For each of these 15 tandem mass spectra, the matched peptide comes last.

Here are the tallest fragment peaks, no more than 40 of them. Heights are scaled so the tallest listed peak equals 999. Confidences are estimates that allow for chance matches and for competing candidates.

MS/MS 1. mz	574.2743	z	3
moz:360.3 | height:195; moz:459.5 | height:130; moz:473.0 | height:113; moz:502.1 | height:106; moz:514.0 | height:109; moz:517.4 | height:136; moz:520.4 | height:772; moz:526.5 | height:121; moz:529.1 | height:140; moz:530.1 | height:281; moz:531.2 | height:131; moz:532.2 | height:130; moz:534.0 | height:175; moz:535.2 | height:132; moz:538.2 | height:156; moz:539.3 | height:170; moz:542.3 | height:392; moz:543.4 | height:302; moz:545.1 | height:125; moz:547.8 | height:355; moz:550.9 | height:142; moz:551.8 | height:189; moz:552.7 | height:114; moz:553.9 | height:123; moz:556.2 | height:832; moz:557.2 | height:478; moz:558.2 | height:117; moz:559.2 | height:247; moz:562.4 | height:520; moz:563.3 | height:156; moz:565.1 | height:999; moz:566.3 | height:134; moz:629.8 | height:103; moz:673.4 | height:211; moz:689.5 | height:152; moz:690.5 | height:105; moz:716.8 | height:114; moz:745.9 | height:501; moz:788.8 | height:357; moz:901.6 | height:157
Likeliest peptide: SGSGSSQADQEAKELAR 0.90
Formula: C67H113N23O30 | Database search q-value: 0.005 | Source protein: Ubiquitin-conjugating enzyme E2 J1 (Ube2j1, Q9JJZ4) | Protein's organism: Mus musculus | Residues whose order the peaks leave open: S1-G2, S3-G4, Q7-A8, Q10-R17
Labelled peaks: 788.8 (y15^2+) | 530.1 (y9^2+) | 526.5 (y15^3+) | 716.8 (y13^2+) | 473.0 (y8^2+) | 629.8 (y11^2+)

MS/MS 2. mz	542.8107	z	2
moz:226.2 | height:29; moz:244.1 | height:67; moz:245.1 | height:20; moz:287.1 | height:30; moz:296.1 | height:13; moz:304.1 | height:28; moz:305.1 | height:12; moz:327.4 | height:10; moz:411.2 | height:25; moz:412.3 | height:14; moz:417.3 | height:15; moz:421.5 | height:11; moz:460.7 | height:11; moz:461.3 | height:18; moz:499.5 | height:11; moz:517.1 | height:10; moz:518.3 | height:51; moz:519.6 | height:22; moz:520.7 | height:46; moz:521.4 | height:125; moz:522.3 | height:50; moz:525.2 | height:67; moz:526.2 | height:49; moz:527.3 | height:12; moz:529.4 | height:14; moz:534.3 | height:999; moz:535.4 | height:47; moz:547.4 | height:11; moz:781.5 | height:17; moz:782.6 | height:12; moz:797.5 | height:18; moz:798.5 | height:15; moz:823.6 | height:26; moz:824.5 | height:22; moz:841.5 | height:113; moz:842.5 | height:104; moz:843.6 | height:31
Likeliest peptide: FRLEPPTPK 0.90
Formula: C51H81N13O13 | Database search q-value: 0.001 | Source protein: PDZ domain-containing protein 8 (Pdzd8, B9EJ80) | Protein's organism: Mus musculus | Residues whose order the peaks leave open: F1-R2, L3-T7, P8-K9
Labelled peaks: 534.3 (parent-H2O^2+) | 521.4 (y5-H2O) | 841.5 (b7) | 244.1 (y2) | 518.3 (a4) | 287.1 (b2-NH3) | 226.2 (y2-H2O) | 304.1 (b2) | 823.6 (b7-H2O)

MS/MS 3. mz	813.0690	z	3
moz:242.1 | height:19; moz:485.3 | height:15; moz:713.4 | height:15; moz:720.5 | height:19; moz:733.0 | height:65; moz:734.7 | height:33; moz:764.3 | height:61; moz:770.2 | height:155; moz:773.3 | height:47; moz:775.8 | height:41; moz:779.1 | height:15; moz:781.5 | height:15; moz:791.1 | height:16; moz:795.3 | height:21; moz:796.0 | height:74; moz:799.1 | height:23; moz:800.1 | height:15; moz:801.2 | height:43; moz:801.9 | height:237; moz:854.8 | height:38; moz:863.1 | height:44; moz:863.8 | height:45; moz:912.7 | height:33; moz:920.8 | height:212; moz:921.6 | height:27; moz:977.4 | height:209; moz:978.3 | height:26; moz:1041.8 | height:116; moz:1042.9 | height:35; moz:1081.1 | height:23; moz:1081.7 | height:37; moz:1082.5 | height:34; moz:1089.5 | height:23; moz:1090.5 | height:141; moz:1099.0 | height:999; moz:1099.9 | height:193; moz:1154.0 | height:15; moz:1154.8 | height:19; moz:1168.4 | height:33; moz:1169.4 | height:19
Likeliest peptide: LQNEIDQELEHNNSLVREEK 0.90
Formula: C101H165N31O39 | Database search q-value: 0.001 | Source protein: PDZ domain-containing protein 8 (Pdzd8, B9EJ80) | Protein's organism: Mus musculus | Residues whose order the peaks leave open: L1-Q2, L9-S14, L15-E18, E19-K20
Labelled peaks: 1099.0 (y18^2+) | 920.8 (y15^2+) | 977.4 (y16^2+) | 1041.8 (y17^2+) | 773.3 (y6) | 863.1 (y14^2+) | 1081.7 (b18^2+) | 734.7 (y12^2+) | 799.1 (y13^2+) | 1089.5 (y18-H2O^2+) | 485.3 (b4) | 713.4 (b6)

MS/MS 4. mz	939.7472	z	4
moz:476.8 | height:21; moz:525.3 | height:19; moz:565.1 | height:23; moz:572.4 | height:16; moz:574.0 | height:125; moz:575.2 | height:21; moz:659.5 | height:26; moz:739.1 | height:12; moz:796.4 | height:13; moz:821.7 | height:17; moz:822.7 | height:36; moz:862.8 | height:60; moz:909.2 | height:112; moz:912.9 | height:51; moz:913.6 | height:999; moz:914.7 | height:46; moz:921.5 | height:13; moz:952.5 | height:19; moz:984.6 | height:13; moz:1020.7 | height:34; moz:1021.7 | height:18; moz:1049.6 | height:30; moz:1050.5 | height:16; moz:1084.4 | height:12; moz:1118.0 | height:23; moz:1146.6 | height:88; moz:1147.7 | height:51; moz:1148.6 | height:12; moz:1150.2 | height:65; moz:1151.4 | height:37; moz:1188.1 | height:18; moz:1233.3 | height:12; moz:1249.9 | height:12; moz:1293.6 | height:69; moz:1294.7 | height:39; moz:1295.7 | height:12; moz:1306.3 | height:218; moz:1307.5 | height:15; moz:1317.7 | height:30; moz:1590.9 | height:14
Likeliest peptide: VPLPPTDTSAQADPEAPEKPDKVLLPPPPADKPAEK 0.90
Formula: C169H271N41O55 | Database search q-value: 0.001 | Source protein: PDZ domain-containing protein 8 (Pdzd8, B9EJ80) | Protein's organism: Mus musculus | Residues whose order the peaks leave open: V1-D13, P14-E18, K19-L25, P28-K36
Labelled peaks: 574.0 (y11^2+) | 909.2 (b18^2+) | 1146.6 (y11) | 1293.6 (b13) | 1147.7 (y11 iso1) | 1294.7 (b13 iso1) | 1049.6 (y10) | 476.8 (y9^2+) | 1050.5 (y10 iso1)

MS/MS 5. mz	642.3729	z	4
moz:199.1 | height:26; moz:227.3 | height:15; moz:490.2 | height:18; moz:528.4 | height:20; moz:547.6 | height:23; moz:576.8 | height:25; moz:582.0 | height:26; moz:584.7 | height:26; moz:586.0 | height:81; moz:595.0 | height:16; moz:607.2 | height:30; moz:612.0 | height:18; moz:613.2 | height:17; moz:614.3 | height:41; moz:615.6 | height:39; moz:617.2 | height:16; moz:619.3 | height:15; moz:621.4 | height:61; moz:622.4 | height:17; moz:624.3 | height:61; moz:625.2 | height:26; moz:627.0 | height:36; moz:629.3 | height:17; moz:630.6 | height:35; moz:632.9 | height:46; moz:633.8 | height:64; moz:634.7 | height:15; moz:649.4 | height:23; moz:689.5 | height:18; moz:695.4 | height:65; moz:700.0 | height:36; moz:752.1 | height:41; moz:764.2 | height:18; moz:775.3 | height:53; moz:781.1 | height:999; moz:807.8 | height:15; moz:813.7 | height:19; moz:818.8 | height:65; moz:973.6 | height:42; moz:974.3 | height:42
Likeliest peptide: LISGIHPPPQKLPSKEGNKPSTLK 0.90
Formula: C116H196N32O33 | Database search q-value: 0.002 | Source protein: PDZ domain-containing protein 8 (Pdzd8, B9EJ80) | Protein's organism: Mus musculus | Residues whose order the peaks leave open: S3-H6, P7-K11, L12-K24
Labelled peaks: 781.1 (y22^3+) | 586.0 (y11-H2O^2+) | 621.4 (b6) | 700.0 (y13^2+) | 199.1 (a2) | 622.4 (b6 iso1)

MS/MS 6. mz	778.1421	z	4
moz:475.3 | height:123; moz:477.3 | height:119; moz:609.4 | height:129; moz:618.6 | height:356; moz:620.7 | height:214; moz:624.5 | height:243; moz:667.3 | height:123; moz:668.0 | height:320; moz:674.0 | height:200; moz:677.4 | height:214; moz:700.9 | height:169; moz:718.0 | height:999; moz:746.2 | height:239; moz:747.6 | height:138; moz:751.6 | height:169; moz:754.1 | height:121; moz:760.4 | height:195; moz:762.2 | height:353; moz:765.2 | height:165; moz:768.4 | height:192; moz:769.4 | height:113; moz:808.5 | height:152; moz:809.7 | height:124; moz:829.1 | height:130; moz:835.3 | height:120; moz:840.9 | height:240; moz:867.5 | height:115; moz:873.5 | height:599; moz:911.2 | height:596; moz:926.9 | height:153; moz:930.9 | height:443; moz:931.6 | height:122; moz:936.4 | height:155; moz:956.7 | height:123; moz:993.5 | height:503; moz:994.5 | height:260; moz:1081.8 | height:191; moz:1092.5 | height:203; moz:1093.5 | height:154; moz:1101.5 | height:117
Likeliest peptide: ELHLVEEVSTLPKEEHFVGQMSLSENK 0.99
Formula: C136H217N35O46S | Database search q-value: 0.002 | Source protein: PDZ domain-containing protein 8 (Pdzd8, B9EJ80) | Protein's organism: Mus musculus | Residues whose order the peaks leave open: E1-L2, L4-L11, P12-E15, S22-L23, S24-K27
Labelled peaks: 911.2 (y24^3+) | 993.5 (y9) | 930.9 (y16^2+) | 994.5 (y9 iso1) | 624.5 (b16^3+) | 677.4 (y6) | 1092.5 (y10) | 768.4 (b20^3+) | 936.4 (y8) | 1093.5 (y10 iso1) | 808.5 (y7) | 956.7 (y25^3+) | 475.3 (b4-H2O or b8^2+) | 477.3 (y4) | 867.5 (b15^2+)

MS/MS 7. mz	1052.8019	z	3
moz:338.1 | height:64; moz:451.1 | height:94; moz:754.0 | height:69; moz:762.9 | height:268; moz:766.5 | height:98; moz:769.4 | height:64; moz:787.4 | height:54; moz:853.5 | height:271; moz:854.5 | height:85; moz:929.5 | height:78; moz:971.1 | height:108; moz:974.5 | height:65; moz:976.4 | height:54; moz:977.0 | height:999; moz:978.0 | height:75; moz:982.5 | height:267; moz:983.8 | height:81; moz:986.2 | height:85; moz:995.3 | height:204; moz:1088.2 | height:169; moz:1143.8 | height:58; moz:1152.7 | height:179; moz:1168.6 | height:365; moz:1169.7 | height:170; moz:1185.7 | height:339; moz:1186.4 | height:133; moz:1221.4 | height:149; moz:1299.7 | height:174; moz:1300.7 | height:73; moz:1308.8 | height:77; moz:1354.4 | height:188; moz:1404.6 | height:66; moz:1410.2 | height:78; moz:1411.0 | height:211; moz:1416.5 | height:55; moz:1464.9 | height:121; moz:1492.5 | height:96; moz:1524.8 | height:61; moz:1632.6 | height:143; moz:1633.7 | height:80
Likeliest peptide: DLPSESSAPTKDSSDDPQMWESSEVLYR 0.90
Formula: C133H202N34O53S | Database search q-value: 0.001 | Source protein: PDZ domain-containing protein 8 (Pdzd8, B9EJ80) | Protein's organism: Mus musculus | Residues whose order the peaks leave open: D1-L2, S4-S7, P9-D16, P17-Q18, S23-V25, Y27-R28
Labelled peaks: 977.0 (y26^3+) | 1168.6 (y9) | 1185.7 (y20^2+) | 853.5 (y7) | 762.9 (y12^2+) | 982.5 (y8) | 995.3 (b19^2+) | 1152.7 (b21^2+) | 1299.7 (y10) | 1169.7 (y9 iso1) | 1088.2 (b20^2+) | 1221.4 (y21^2+) | 1632.6 (b16) | 1464.9 (y26^2+) | 971.1 (y26-H2O^3+ or y26-NH3^3+) | 766.5 (y6) | 451.1 (y3) | 854.5 (y7 iso1) | 986.2 (b19-H2O^2+) | 1633.7 (b16 iso1) | 929.5 (b18^2+) | 1410.2 (b26^2+) | 1300.7 (y10 iso1) | 338.1 (y2) | 769.4 (b8-H2O) | 1524.8 (y12) | 1143.8 (b21-H2O^2+) | 1416.5 (y25^2+) | 787.4 (b8)

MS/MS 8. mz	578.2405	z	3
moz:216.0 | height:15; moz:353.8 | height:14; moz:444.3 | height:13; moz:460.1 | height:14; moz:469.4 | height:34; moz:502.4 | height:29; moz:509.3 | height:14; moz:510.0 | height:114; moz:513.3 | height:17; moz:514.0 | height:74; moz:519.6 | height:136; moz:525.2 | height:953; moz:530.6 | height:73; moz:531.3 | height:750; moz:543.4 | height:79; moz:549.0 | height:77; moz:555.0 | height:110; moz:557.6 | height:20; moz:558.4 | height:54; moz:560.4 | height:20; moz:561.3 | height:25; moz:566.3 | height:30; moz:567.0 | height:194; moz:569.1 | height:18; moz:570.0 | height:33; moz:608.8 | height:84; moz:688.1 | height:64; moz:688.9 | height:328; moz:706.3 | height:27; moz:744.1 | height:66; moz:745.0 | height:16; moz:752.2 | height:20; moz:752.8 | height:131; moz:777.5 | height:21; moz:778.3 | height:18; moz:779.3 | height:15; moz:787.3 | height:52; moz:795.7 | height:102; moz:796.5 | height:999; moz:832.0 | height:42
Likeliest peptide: AASQC(+57.02)MFC(+57.02)AYVC(+57.02)HK 0.99
Formula: C72H109N21O21S4 | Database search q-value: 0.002 | Source protein: PDZ domain-containing protein 8 (Pdzd8, B9EJ80) | Protein's organism: Mus musculus | Residues whose order the peaks leave open: S3-F7, V11-K14
Labelled peaks: 525.2 (y4-H2O or y12-H2O^3+) | 531.3 (y12^3+) | 555.0 (y13^3+) | 795.7 (y12^2+) | 543.4 (y4) | 469.4 (y7^2+) | 706.3 (y5) | 777.5 (y6)

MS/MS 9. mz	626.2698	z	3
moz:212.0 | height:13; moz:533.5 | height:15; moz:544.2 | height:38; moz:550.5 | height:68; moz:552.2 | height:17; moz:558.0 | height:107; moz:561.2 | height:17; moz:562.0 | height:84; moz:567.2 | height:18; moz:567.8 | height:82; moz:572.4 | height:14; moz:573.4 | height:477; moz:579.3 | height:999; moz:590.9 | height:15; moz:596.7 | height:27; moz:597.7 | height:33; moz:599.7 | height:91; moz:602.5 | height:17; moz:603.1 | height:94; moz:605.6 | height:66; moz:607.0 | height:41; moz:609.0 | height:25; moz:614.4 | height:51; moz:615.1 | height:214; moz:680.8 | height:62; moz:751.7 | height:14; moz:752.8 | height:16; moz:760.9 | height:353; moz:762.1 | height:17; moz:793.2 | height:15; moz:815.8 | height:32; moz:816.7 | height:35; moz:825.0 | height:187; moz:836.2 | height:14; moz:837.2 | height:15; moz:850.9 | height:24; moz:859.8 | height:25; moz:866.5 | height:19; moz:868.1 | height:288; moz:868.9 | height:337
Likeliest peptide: AASQC(+57.02)M(+15.99)FC(+57.02)AYVC(+57.02)HKK 0.90
Formula: C78H121N23O23S4 | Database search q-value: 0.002 | Source protein: PDZ domain-containing protein 8 (Pdzd8, B9EJ80) | Protein's organism: Mus musculus | Residues whose order the peaks leave open: S3-C5, F7-K15
Labelled peaks: 579.3 (y13^3+) | 868.1 (y13^2+) | 680.8 (y10^2+) | 607.0 (y9^2+)

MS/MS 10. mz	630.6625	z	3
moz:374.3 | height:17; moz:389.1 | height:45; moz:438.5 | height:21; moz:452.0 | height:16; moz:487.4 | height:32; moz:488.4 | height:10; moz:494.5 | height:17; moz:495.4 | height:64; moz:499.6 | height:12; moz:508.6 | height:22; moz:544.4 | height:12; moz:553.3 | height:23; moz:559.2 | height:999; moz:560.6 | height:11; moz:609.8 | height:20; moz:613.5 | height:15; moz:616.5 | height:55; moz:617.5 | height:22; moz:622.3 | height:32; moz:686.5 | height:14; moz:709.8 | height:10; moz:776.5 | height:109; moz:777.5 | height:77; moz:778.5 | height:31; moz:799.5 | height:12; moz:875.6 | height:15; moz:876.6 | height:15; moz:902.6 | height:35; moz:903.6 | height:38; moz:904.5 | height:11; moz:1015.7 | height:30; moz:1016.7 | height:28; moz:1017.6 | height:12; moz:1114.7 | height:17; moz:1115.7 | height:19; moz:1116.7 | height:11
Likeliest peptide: TDTRAEIDLVC(+57.02)ELAKR 0.90
Formula: C78H136N24O28S | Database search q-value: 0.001 | Source protein: Monofunctional C1-tetrahydrofolate synthase, mitochondrial (Mthfd1l, Q3V3R1) | Protein's organism: Mus musculus | Residues whose order the peaks leave open: T1-D8, L13-R16
Labelled peaks: 776.5 (y6) | 616.5 (y5) | 389.1 (y6^2+) | 902.6 (b8) | 487.4 (y4) | 1015.7 (b9) | 508.6 (b9^2+) | 617.5 (y5 iso1) | 438.5 (y7^2+) | 1114.7 (b10) | 488.4 (y4 iso1)

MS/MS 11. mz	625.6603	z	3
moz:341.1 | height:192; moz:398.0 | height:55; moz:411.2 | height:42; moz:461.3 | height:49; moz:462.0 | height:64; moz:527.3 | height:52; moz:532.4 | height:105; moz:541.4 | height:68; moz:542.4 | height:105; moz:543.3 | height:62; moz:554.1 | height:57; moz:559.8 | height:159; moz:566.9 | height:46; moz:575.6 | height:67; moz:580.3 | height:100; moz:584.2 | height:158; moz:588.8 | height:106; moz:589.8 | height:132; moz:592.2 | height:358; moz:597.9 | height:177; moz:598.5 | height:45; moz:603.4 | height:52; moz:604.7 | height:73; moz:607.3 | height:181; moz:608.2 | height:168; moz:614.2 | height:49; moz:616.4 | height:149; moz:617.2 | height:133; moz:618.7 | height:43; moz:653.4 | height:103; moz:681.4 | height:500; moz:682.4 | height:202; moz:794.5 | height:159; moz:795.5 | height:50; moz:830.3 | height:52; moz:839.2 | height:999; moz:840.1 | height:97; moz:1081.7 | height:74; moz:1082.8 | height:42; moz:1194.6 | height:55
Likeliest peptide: TPPDEIKNSVLPM(+15.99)VYR 0.90
Formula: C83H135N21O26S | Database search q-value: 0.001 | Source protein: SCY1-like protein 2 (Scyl2, Q8CFE4) | Protein's organism: Mus musculus | Residues whose order the peaks leave open: E5-I6, K7-V10, M13-R16
Labelled peaks: 839.2 (y14^2+) | 681.4 (y5) | 592.2 (y15^3+) | 682.4 (y5 iso1) | 341.1 (y5^2+) | 597.9 (b11^2+) | 794.5 (y6) | 559.8 (y14^3+) | 584.2 (y4) | 588.8 (b11-H2O^2+) | 532.4 (b10-H2O^2+) | 653.4 (b6) | 1081.7 (b10) | 541.4 (b10^2+) | 1194.6 (b11) | 527.3 (y13^3+) | 795.5 (y6 iso1) | 1082.8 (b10 iso1) | 411.2 (b4)

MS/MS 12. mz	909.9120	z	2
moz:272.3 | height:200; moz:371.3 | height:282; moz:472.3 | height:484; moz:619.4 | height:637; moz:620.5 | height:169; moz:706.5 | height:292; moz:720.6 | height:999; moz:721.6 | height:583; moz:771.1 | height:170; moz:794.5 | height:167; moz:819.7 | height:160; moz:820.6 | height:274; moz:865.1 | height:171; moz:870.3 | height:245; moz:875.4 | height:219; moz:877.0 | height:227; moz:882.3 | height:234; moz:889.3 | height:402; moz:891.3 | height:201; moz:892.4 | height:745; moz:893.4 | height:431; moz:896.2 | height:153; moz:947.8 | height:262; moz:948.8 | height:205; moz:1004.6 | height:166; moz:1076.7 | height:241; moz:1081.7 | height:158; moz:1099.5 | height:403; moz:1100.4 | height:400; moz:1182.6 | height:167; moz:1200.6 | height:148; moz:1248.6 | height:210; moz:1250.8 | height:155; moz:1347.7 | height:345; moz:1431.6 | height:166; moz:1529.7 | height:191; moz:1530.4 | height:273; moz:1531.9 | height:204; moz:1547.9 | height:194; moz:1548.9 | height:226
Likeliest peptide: YDEYGDEQVTFTVPR 0.99
Formula: C81H115N19O29 | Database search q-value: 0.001 | Source protein: DnaJ homolog subfamily C member 18 (Dnajc18, Q9CZJ9) | Protein's organism: Mus musculus | Residues whose order the peaks leave open: Y1-D2, G5-D6, P14-R15
Labelled peaks: 720.6 (y6) | 619.4 (y5) | 721.6 (y6 iso1) | 472.3 (y4) | 1099.5 (b9) | 1347.7 (b11) | 706.5 (y12^2+) | 371.3 (y3) | 947.8 (y8) | 1076.7 (y9) | 1548.9 (b13 iso1) | 1248.6 (y11) | 272.3 (y2) | 1547.9 (b13) | 1529.7 (b13-H2O) | 771.1 (y13^2+) | 620.5 (y5 iso1) | 1182.6 (b10-H2O) | 1431.6 (b12-NH3) | 819.7 (y7) | 1200.6 (b10)

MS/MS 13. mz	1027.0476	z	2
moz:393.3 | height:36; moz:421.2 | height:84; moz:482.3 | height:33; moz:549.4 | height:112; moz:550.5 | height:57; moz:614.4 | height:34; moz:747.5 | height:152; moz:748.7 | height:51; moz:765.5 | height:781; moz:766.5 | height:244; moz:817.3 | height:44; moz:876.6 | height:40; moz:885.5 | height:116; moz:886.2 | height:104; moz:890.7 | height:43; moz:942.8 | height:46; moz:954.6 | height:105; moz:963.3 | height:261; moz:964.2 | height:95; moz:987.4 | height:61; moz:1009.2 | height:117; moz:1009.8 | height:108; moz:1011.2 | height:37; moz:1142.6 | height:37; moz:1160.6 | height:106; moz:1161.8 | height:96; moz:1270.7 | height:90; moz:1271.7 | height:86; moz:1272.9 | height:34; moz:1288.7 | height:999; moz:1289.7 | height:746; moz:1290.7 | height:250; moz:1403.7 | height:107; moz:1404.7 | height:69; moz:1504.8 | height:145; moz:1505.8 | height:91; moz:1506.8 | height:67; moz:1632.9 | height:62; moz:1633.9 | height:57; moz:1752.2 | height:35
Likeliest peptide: LGIHKTDPSTLTEEEVRK 0.90
Formula: C88H149N25O31 | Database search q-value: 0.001 | Source protein: Monofunctional C1-tetrahydrofolate synthase, mitochondrial (Mthfd1l, Q3V3R1) | Protein's organism: Mus musculus | Residues whose order the peaks leave open: L1-I3, P8-K18
Labelled peaks: 1288.7 (y11) | 765.5 (b7) | 1289.7 (y11 iso1) | 766.5 (b7 iso1) | 747.5 (b7-H2O) | 1504.8 (y13) | 885.5 (y15^2+) | 549.4 (b5) | 1403.7 (y12) | 1270.7 (y11-H2O) | 421.2 (b4) | 1404.7 (y12 iso1) | 1632.9 (y14) | 393.3 (a4)

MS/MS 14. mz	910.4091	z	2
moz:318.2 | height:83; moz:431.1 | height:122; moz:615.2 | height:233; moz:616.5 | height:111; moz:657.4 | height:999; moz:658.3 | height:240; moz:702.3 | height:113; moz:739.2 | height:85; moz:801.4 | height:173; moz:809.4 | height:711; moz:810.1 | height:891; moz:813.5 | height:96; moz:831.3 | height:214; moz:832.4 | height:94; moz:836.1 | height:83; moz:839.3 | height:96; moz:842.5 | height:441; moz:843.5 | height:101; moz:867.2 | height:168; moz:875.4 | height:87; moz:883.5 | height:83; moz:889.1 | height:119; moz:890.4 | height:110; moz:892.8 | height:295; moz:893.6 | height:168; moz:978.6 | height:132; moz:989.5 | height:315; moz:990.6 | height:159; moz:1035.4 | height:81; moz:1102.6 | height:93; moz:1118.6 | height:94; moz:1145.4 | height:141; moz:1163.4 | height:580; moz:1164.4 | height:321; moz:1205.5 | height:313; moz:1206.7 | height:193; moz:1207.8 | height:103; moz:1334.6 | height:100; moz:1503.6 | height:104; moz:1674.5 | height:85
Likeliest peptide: SDPWESEFGQPELGNK 0.99
Formula: C80H114N20O29 | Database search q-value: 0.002 | Source protein: Protein prune homolog 2 (Prune2, Q52KR3) | Protein's organism: Mus musculus | Residues whose order the peaks leave open: P3-W4, P11-E12, G14-K16
Labelled peaks: 657.4 (y6) | 809.4 (y14^2+) | 1163.4 (b10) | 842.5 (y8) | 1164.4 (b10 iso1) | 989.5 (y9) | 1205.5 (y11) | 658.3 (y6 iso1) | 615.2 (b5) | 831.3 (b7) | 1206.7 (y11 iso1) | 867.2 (y15^2+) | 990.6 (y9 iso1) | 1145.4 (b10-H2O) | 978.6 (b8) | 431.1 (y4) | 702.3 (b6) | 1503.6 (y13-NH3) | 843.5 (y8 iso1) | 1334.6 (y12) | 832.4 (b7 iso1) | 1118.6 (y10) | 318.2 (y3) | 1035.4 (b9)

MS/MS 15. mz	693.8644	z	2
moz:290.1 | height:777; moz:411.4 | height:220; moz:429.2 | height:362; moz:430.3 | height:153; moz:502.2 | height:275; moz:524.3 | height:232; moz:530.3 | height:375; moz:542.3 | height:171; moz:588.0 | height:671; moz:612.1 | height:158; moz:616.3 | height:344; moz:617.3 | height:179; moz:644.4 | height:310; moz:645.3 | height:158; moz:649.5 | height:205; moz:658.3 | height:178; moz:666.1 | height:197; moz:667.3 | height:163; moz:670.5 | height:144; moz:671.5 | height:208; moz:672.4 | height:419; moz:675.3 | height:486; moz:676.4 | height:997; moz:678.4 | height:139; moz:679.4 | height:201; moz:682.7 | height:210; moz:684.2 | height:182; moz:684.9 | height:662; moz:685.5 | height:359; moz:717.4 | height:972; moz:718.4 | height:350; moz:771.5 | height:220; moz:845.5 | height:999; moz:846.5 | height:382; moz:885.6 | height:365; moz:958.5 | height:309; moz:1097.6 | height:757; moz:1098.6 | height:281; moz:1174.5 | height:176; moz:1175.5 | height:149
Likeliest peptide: VIDTIKTNPDDR 0.99
Formula: C58H99N17O22 | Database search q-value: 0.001 | Source protein: Thymidylate synthase (Tyms, P07607) | Protein's organism: Mus musculus | Residues whose order the peaks leave open: P9-D10, D11-R12
Labelled peaks: 845.5 (y7) | 717.4 (y6) | 290.1 (y2) | 1097.6 (b10) | 588.0 (y10^2+) | 684.9 (parent-H2O^2+) | 846.5 (y7 iso1) | 530.3 (y9^2+) | 885.6 (b8) | 429.2 (b4) | 718.4 (y6 iso1) | 616.3 (y5) | 644.4 (y11^2+) | 958.5 (y8) | 1098.6 (b10 iso1) | 502.2 (y4) | 524.3 (b5-H2O) | 771.5 (b7) | 411.4 (b4-H2O) | 617.3 (y5 iso1) | 1174.5 (y10) | 542.3 (b5) | 1175.5 (y10 iso1) | 670.5 (b6)

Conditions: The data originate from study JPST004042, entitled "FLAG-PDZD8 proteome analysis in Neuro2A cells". Organism(s): Mus musculus. The proteins were cleaved with trypsin. Source instrument: LTQ Orbitrap. Fragment masses are of low resolution, good to about 0.5 m/z.